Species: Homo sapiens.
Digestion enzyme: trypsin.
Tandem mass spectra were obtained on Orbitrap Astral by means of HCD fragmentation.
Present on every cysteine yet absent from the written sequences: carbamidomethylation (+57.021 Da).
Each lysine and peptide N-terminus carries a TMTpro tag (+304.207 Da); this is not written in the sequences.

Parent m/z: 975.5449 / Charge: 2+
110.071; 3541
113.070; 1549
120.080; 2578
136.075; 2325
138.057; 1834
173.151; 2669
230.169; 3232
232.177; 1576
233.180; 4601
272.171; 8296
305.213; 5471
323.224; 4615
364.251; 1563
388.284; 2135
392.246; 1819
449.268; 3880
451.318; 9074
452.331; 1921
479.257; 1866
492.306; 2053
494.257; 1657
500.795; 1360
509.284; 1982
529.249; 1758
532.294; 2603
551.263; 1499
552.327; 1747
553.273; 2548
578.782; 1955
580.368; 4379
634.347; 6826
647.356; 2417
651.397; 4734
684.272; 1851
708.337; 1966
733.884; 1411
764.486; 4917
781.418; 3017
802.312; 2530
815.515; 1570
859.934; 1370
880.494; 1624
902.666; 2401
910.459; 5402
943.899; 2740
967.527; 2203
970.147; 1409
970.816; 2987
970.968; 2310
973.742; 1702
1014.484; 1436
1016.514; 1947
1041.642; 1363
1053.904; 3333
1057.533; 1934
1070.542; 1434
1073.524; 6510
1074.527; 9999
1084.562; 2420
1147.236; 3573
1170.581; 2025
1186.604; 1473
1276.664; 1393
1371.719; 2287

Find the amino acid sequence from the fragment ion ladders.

Since the precursor at m/z 975.5449 has charge 2+, its neutral mass is 1949.075 Da.

y series, reading in from the C-terminus, initial value water plus a proton (19.018):
y1 451.318: +432.300 = K(+304.21)
y2 580.368: +129.050 = E
y3 651.397: +71.029 = A
y4 764.486: +113.089 = L/I
Mass difference, last y ion to MH+: 1185.60 = a gap, left open

b series | from N-terminus | start H+ (1.007):
b1 392.246: +391.239 = S with the terminal +304.21
b2 449.268: +57.022 = G
b4 634.347: +185.079 = a mass that would fit A + N, or G + Q
b5 781.418: +147.071 = F
b6 910.459: +129.041 = E
b7 1073.524: +163.065 = Y
b8 1186.604: +113.080 = L/I

Putting the steps together: SG[185.079]FEYLLAEK. This is not a full sequence. Each L may be isoleucine.

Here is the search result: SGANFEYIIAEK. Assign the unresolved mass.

The gap of 185.079 is AN, calculated 185.080.
The peptide's calculated mass is 1949.076 Da.

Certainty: near certain, 99%
Identified fragments:
* 120.080 = immonium F
* 136.075 = immonium Y
* 305.213 = tag ion
* 364.251 = a1
* 392.246 = b1
* 449.268 = b2
* 451.318 = y1
* 492.306 = a3
* 580.368 = y2
* 634.347 = b4
* 651.397 = y3
* 764.486 = y4
* 781.418 = b5
* 910.459 = b6
* 1073.524 = b7
* 1186.604 = b8